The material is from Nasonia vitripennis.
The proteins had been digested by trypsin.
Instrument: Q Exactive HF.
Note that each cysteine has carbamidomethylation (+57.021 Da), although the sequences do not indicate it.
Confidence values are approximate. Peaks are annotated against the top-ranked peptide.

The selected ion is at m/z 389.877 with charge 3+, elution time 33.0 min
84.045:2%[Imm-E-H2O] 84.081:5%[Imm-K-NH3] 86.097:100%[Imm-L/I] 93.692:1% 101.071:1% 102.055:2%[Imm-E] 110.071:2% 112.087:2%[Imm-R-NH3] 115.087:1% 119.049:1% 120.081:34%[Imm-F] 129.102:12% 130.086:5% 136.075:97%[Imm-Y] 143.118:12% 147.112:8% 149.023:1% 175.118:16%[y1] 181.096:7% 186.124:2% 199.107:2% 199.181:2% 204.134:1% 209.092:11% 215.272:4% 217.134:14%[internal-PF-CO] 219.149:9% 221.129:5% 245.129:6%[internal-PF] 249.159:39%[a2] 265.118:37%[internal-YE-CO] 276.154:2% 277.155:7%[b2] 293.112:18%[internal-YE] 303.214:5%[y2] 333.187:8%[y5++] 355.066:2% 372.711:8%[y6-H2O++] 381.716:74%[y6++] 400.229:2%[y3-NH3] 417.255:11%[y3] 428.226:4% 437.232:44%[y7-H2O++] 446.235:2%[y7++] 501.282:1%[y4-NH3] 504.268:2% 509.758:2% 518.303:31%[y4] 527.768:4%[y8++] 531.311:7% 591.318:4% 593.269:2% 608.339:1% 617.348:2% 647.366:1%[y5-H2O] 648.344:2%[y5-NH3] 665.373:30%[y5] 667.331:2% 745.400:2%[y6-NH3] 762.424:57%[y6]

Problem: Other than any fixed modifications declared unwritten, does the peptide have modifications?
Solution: No, nothing to report.

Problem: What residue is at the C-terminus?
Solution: Arginine, written R.

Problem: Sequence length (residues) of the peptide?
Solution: Its length is 9 residues.

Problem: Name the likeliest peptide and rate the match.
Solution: LYEPFTNKR
Match confidence: near certain